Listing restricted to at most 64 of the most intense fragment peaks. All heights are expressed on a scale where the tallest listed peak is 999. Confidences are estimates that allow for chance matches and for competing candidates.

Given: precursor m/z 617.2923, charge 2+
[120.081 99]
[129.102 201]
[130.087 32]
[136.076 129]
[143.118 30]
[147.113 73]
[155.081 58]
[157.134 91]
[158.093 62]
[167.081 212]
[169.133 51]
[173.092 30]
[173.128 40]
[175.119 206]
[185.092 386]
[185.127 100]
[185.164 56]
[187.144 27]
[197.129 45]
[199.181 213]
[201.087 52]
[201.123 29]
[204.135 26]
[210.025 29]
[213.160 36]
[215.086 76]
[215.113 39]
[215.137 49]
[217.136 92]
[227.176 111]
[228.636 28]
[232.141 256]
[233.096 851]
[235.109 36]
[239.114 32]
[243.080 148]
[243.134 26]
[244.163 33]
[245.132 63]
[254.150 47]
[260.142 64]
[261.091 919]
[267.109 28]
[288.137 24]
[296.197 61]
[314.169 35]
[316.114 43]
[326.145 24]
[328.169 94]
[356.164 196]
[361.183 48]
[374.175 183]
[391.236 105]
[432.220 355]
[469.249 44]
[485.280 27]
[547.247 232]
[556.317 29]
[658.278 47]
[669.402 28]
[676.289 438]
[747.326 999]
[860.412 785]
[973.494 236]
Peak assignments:
- y1+, 175.12
- y2+, 232.14
- y3+, 361.18
- y4+, 432.22
- y5+, 547.25
- y6+, 676.29
- y7+, 747.33
- y8+, 860.41
- y9+, 973.49
- b2+, 261.09
- b3+, 374.18
- y1-NH3+, 158.09
- y2-NH3+, 215.11
- y6-H2O+, 658.28
- b2-H2O+, 243.08
- b3-H2O+, 356.16
- b4-H2O+, 469.25
- a2+, 233.10
- internal LA-CO, 157.13
- internal AE-CO, 173.09
- internal LA, 185.13
- internal IL-CO, 199.18
- internal AE, 201.09
- internal MI-CO, 217.14
- internal IL, 227.18
- internal MI, 245.13
- internal LAE, 314.17
- internal AEN[Deamidated], 316.11
Best match: EMILAEN[Deamidated]AEGR
Est. probability: 0.99
Modifications: deamidation on N7 | Elemental formula: C50H84N14O20S | Mass error: -0.5 ppm | Explained intensity: 74% | Bond coverage: 9 of 10 | Precursor neutral mass: 1232.570 Da

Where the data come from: The digestion used trypsin. Tandem mass spectra were obtained on Q Exactive HF by means of HCD fragmentation.